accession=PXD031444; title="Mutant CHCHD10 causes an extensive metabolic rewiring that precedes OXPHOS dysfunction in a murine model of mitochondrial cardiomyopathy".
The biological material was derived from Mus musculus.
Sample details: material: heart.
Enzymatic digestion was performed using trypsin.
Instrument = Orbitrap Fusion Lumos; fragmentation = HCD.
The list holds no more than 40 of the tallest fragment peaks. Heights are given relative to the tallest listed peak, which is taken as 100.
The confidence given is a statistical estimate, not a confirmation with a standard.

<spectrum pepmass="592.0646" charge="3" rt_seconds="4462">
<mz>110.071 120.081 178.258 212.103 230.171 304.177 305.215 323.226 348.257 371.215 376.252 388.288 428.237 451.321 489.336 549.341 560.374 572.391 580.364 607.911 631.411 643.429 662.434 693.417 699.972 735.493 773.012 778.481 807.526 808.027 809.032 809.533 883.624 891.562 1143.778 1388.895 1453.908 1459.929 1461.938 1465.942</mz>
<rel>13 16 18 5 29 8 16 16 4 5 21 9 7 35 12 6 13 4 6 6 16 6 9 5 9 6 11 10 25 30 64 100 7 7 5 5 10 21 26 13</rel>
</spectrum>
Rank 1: [TMTpro]-ALAAFLK[TMTpro]K[TMTpro] (99%)
Theoretical neutral mass: 1773.1698 Da
Precursor mass error: +1.2 ppm
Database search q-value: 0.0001
Protein's organism: Mus musculus
Neutral mass: 1773.172 Da
Peak identities: y(1) at 451.32, y(2) at 883.62, y(4) at 1143.78, y(4) 2+ at 572.39, y(5) 2+ at 607.91, y(6) 2+ at 643.43, y(7) 2+ at 699.97, b(1) at 376.25, b(2) at 489.34, b(3) at 560.37, b(4) at 631.41, b(5) at 778.48, b(6) at 891.56, b(7) 2+ at 662.43, a(1) at 348.26, immonium F at 120.08, intact tag at 305.22